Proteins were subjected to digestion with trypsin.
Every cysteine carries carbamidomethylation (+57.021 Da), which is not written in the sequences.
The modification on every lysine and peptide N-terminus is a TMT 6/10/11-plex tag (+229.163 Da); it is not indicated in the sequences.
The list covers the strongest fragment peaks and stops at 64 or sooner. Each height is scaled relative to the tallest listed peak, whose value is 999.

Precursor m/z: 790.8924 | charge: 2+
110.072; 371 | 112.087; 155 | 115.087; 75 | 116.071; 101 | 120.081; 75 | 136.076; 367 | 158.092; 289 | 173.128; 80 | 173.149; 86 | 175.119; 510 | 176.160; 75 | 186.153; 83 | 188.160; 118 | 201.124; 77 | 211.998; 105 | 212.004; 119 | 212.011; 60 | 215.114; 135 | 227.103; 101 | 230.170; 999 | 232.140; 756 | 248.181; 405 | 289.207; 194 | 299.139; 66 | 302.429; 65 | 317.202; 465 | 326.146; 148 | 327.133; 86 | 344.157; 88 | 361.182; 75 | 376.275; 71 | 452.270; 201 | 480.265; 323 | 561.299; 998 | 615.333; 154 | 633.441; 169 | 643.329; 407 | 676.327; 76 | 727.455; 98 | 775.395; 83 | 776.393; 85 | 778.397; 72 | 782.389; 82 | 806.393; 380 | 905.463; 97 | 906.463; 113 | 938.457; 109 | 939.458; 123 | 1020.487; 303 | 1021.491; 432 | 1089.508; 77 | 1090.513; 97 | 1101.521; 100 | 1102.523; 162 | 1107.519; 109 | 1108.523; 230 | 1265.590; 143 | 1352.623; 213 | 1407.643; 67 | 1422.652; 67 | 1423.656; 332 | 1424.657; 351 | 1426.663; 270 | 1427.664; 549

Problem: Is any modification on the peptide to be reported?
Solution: No modifications to list.

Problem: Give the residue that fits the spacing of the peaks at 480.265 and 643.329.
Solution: The residue mass of tyrosine (Y) is 163.063, which matches the gap of 163.064.

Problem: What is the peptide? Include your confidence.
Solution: SYYYVDSIEGR, 99%

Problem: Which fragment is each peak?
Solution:
m/z 112.09: imm. R-NH3
m/z 136.08: imm. Y
m/z 158.09: y1-NH3
m/z 173.13: internal-SI-CO
m/z 175.12: y1
m/z 201.12: internal-SI
m/z 215.11: y2-NH3
m/z 230.17: intact tag
m/z 232.14: y2
m/z 289.21: a1
m/z 299.14: internal-YY-CO
m/z 317.20: b1
m/z 327.13: internal-YY
m/z 344.16: y3-NH3
m/z 361.18: y3
m/z 452.27: a2
m/z 480.27: b2
m/z 561.30: y5
m/z 615.33: a3
m/z 643.33: b3
m/z 676.33: y6
m/z 775.40: y7
m/z 778.40: a4
m/z 806.39: b4
m/z 905.46: b5
m/z 938.46: y8
m/z 939.46: y8 iso1
m/z 1020.49: b6
m/z 1089.51: b7-H2O
m/z 1090.51: b7-H2O iso1
m/z 1101.52: y9
m/z 1107.52: b7

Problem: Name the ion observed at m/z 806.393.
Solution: The m/z 806.393 peak is b4, meaning the first 4 residues (SYYY), charge 1+.